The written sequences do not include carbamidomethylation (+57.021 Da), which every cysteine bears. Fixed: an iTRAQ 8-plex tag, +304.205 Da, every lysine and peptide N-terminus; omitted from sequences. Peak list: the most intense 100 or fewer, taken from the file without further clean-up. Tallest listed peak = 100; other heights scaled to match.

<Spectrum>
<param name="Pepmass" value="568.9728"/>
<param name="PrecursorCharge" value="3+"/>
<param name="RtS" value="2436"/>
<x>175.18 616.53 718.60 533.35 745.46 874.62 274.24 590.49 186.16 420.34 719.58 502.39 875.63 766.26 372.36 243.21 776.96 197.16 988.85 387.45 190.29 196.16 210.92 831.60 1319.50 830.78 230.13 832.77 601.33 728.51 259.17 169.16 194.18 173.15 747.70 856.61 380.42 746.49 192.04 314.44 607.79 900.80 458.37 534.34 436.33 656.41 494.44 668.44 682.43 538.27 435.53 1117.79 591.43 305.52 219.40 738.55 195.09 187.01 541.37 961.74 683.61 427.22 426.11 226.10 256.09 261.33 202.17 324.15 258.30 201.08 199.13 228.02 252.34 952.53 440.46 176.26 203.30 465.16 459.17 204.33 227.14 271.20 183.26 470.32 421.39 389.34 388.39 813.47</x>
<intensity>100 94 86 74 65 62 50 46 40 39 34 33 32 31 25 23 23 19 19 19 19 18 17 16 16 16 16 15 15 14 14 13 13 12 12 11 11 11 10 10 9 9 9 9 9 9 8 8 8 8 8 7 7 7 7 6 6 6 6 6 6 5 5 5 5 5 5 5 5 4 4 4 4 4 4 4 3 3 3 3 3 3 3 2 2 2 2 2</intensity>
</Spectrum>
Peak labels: y1 +R at 175.18 | y2 +V at 274.24 | y3 +L at 387.45 | y3 2+ at 194.18 | y4 +D at 502.39 | y5 +N at 616.53 | y6 +E at 745.46 | y7 +E at 874.62 | y8 2+ +I at 494.44 | b1 +D at 420.34 | b1 2+ at 210.92 | b2 +L at 533.35 | b3 +G at 590.49 | b4 +Q at 718.60 | b5 +I at 831.60 | b11 2+ at 766.26 | y3 isotope at 388.39 | b1 isotope at 421.39 | b2 isotope at 534.34 | b3 isotope at 591.43 | b4 isotope at 719.58 | y6 isotope at 746.49 | y7 isotope at 875.63
Call: DLGQIEENDLVR
Estimated confidence: almost certain
Other contenders: -
PTMs: only the fixed ones
Chemical formula: C65[13C]7H121N20[15N]O26
Mass error: -1.8 ppm
Explained intensity: 59%
Backbone bonds with an ion: 11 of 11
Protein: Disco-interacting protein 2 homolog B (Dip2b, A0ABK0M0J6)
Precursor neutral mass: 1703.897 Da

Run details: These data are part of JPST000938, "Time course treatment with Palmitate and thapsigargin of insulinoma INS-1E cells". Species: Rattus rattus. Recorded for this sample: material: INS-1E insulinoma cells; strain: INS-1E. For digestion, trypsin was used. The instrument in this experiment was LTQ Orbitrap Velos; ions were fragmented by CID. Fragment masses are of low resolution, good to about 0.5 m/z.